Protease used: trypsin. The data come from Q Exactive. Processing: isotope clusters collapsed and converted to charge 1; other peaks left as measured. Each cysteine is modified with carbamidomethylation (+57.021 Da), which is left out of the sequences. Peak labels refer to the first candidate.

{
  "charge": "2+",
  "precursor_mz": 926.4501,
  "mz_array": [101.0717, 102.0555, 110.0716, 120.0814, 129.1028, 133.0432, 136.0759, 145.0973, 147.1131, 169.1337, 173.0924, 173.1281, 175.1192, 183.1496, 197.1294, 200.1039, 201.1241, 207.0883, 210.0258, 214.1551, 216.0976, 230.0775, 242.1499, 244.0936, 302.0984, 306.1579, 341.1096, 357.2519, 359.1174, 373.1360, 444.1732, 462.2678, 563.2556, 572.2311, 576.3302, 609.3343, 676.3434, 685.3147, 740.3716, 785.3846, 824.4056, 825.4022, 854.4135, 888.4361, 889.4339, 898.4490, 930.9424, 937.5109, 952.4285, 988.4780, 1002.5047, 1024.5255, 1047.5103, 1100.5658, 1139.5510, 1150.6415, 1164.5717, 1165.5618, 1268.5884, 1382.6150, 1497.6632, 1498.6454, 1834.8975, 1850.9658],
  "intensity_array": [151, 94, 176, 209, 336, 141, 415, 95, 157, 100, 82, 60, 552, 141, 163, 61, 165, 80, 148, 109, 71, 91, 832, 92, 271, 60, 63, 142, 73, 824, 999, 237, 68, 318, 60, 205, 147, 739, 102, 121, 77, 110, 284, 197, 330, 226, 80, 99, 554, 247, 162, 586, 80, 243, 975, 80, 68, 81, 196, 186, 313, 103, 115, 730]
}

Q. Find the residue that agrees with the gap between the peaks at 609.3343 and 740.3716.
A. The step is 131.0373; methionine (M) has residue mass 131.0405 and matches it.

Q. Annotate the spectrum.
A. 175.1192 (y1+), 462.2678 (y4+), 609.3343 (y5+), 740.3716 (y6+), 854.4135 (y7+), 1024.5255 (y9+), 1139.5510 (y10+), 1268.5884 (y11+), 1497.6632 (y13+), 242.1499 (b3+), 889.4339 (y16-NH3++), 101.0717 (a2+), 214.1551 (a3+), 302.0984 (int EN[+0.9840]G), 341.1096 (int DNE-H2O), 359.1174 (int DNE), 102.0555 (E immonium), 120.0814 (F immonium)

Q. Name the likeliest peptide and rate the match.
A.
* GAIIDNEN[+0.9840]GLNMFSTVR: 99%

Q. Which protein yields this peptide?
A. Uncharacterized protein (Tb10.389.1070, Q388Y4), residues 708 to 724.

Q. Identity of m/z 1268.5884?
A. m/z 1268.5884 is due to y11+, that is, the last 11 residues (ENGLNMFSTVR), charge 1+.

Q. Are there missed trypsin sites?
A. No.

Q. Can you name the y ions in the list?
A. y1, y4, y5, y6, y7, y9, y10, y11 and y13.